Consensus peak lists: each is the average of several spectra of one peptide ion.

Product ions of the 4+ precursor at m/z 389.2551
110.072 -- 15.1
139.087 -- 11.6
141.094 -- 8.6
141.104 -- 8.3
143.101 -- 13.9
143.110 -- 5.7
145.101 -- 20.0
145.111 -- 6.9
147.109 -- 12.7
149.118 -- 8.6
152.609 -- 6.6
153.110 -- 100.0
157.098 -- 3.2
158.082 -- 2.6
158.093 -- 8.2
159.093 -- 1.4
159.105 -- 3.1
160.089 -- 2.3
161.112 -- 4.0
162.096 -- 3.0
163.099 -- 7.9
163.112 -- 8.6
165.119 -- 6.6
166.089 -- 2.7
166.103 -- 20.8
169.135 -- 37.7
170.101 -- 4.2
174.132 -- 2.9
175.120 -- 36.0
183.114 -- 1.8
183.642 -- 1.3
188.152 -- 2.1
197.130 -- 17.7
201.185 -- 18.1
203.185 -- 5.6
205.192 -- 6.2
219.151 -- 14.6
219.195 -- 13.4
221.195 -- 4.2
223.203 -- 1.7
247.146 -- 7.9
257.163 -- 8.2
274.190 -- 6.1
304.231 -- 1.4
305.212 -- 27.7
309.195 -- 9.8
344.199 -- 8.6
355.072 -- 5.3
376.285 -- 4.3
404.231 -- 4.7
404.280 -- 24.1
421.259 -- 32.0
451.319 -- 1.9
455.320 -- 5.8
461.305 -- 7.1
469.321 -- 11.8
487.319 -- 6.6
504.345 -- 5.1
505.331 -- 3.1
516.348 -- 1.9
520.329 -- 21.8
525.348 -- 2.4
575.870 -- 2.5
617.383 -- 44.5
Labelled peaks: y1 +R 175.120, y2 +V 274.190, y3 +F 421.259, y4 +V 520.329, y5 +P 617.383, y5^2 309.195, y6^2 +K[+304.2054] 525.348, y7^2 +T 575.870, b1 +[+304.2054]-V 404.280, b2 +T 505.331, b3^2 +K[+304.2054] 469.321, y1-NH3 158.093, y2-NH3 257.163, y3-NH3 404.231, b2-H2O 487.319, a1 376.285, PVF internal 344.199, cleaved tag 305.212, y1-NH3+i 159.093
Best match: [+304.2054]-VTK[+304.2054]PVFVR, 99%
Elemental formula: C59[13C]14H124N18[15N]2O16
Intensity explained: 37%
Bond coverage: 7 of 7
From protein: Aminomethyltransferase (gcvT, P27248)
Taxon: Escherichia coli

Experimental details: The sample material stems from Escherichia coli. Peptide fragmentation: HCD.